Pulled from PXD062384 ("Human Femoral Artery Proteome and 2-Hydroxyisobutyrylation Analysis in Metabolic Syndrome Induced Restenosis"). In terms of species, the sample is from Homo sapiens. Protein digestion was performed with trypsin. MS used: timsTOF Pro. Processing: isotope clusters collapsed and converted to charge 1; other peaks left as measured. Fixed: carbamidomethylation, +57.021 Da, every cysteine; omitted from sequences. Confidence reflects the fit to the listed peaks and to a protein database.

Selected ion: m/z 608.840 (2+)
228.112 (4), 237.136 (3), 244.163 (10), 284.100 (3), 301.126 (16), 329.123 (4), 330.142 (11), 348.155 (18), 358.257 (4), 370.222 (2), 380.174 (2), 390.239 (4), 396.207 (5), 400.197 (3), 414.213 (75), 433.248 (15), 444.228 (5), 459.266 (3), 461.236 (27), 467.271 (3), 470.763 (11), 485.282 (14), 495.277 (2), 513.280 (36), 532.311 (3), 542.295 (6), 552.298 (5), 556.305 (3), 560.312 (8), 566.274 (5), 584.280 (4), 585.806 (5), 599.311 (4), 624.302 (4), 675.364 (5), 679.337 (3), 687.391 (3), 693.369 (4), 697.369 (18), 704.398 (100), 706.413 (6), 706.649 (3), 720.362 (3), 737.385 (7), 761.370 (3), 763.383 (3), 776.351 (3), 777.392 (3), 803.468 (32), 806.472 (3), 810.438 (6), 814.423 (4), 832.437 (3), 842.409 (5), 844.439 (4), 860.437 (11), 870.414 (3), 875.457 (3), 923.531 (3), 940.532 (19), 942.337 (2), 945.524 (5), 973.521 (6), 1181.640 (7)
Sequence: LYHVPSYLPK
Estimated confidence: secure
Formula: C60H89N13O14
Calculated monoisotopic mass: 1215.6652 Da
Matched intensity: 67%
Bond coverage: 7 of 9
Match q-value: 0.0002
Species: Homo sapiens
Order taken from the database: P5-S6, P9-K10
Fragment matches: 237.136: int(HV) | 244.163: y2 | 330.142: int(PSY-H2O) | 348.155: int(PSY) | 396.207: b3-H2O | 400.197: int(YHV) | 414.213: b3 | 461.236: int(PSYL) | 470.763: y8^2 | 495.277: b4-H2O | 513.280: b4 | 552.298: y9^2 | 697.369: b6 | 704.398: y6 | 803.468: y7 | 832.437: a7 | 842.409: b7-H2O | 860.437: b7 | 940.532: y8 | 945.524: a8 | 973.521: b8